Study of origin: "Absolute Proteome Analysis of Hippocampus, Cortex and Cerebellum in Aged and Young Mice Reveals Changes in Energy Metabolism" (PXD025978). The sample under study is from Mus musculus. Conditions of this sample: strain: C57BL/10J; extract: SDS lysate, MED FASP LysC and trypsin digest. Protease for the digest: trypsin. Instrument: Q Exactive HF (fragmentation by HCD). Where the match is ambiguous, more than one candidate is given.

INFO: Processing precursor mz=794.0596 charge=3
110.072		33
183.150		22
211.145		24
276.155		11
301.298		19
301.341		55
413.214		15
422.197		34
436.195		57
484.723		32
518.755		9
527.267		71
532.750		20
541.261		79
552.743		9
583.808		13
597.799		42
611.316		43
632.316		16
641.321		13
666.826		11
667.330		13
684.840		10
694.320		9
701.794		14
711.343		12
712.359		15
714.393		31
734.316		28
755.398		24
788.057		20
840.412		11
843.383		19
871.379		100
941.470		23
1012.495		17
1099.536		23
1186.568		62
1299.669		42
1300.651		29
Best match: GDRQYNHPILSSATQTPTHEK (almost certain, 99%)
Modified residues: none
Chemical formula: C101H158N32O35
Calculated monoisotopic mass: 2379.1567 Da
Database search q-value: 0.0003
Protein's organism: Mus musculus
Fragment annotation: y(2) 276.155, y(3) 413.214, y(5) 611.316, y(6) 712.359, y(7) 840.412, y(8) 941.470, y(9) 1012.495, y(10) 1099.536, y(11) 1186.568, y(12) 1299.669, y(14)++ 755.398, b(6) 734.316, b(7) 871.379, b(7)++ 436.195, b(8)++ 484.723, b(9)++ 541.261, b(10)++ 597.799, b(11)++ 641.321, b(12)++ 684.840, b(9)-NH3++ 532.750, b(11)-H2O++ 632.316, b(13)-H2O++ 711.343, a(7) 843.383, parent-H2O+++ 788.057, internal PI-CO 183.150, internal PI 211.145, imm. H 110.072